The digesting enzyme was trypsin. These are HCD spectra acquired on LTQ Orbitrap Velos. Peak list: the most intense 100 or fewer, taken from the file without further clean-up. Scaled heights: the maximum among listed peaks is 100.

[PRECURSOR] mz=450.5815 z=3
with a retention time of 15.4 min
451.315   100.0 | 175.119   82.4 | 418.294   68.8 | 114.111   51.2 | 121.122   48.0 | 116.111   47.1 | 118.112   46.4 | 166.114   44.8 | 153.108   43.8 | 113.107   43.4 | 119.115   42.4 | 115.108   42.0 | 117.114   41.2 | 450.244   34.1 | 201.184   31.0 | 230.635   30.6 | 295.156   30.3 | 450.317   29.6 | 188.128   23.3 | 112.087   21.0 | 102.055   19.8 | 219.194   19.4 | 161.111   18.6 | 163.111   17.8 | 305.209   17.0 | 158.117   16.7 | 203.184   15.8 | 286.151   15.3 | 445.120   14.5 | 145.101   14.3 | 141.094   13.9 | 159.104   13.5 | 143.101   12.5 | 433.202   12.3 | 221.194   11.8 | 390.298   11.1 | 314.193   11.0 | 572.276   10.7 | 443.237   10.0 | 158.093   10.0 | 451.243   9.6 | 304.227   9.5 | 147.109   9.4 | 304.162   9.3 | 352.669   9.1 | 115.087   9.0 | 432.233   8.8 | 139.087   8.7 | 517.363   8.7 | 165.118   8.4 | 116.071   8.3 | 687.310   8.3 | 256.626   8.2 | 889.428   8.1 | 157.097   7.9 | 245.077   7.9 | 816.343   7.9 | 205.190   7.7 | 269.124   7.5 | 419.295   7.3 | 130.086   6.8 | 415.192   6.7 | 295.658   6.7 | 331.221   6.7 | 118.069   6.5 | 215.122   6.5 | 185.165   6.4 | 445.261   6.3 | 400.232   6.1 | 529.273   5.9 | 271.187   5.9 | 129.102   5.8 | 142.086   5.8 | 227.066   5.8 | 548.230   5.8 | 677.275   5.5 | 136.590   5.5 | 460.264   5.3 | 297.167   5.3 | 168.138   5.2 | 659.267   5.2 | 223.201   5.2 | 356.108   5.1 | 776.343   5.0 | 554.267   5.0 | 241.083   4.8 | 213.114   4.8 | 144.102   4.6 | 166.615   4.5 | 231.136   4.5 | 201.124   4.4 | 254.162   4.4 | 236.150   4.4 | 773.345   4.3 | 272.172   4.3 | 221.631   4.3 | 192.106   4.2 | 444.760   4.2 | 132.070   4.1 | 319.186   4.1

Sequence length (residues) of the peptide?
Length: 8 residues.

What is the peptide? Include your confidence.
[+304.2054]-LVEDEERR, 0.99

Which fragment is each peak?
imm(E): 102.06
imm(R-NH3): 112.09
reporter ion: 113.11
reporter ion: 114.11
reporter ion: 115.11
reporter ion: 116.11
reporter ion: 117.11
reporter ion: 118.11
reporter ion: 119.12
reporter ion: 121.12
y1-NH3: 158.09
y2++: 166.11
y2++ 13C: 166.62
y1: 175.12
y3-H2O++: 221.63
y3++: 230.64
y3++ 13C: 231.14
y4-H2O++: 286.15
y4++: 295.16
y4++ 13C: 295.66
whole tag: 305.21
y2-NH3: 314.19
y2: 331.22
y5++: 352.67
a1: 390.30
EER internal: 415.19
b1: 418.29
b1 13C: 419.30
y3-NH3: 443.24
y3: 460.26
b2: 517.36
y4-NH3: 572.28
y5-NH3: 687.31
y6-NH3: 816.34

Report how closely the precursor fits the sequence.
The m/z should be 450.5824 in theory, so the error is -2.0 ppm.

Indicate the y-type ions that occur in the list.
y1, y2, y3, y4 and y5.